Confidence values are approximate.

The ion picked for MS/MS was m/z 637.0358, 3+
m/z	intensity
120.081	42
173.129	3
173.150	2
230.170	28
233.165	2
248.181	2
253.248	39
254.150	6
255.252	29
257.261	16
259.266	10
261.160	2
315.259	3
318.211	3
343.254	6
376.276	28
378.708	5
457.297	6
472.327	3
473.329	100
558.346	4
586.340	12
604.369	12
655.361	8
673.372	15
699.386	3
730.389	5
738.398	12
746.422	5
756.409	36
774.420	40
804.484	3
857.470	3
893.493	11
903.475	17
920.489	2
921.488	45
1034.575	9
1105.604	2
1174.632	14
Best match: (tmt)-LNESTFLASLMPK(tmt) [very strong]
PTMs: a TMT 6/10/11-plex tag on the N-terminus and a TMT 6/10/11-plex tag on K13
Molecular formula: C81[13C]8H147N17[15N]2O24S
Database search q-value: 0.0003
Precursor neutral mass: 1908.086 Da
Order taken from the database: S9-L10
Ions assigned: 473.33 [y2], 921.49 [b6], 120.08 [imm F], 774.42 [b5], 756.41 [b5-H2O], 230.17 [cleaved tag], 376.28 [y1], 903.48 [b6-H2O], 673.37 [b4], 1174.63 [b9-H2O], 586.34 [b3], 604.37 [y3], 893.49 [a6], 1034.58 [b7], 655.36 [b4-H2O], 457.30 [b2], 343.25 [b1], 746.42 [a5], 558.35 [a3], 315.26 [a1], 804.48 [y5], 233.17 [int. FL-CO], 261.16 [int. FL], 1105.60 [b8]

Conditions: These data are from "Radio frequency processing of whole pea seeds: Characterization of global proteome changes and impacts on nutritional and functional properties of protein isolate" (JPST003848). organism=Lathyrus oleraceus subsp. oleraceus. Protein isolate from pea seeds, TMT labelling, fractionation into 8 fractions per plex, LC-MS/MS on Q Exactive. Conditions of this sample: material: seed protein isolate. Enzymatic digestion was performed using trypsin. The experiment used Q Exactive as its mass spectrometer.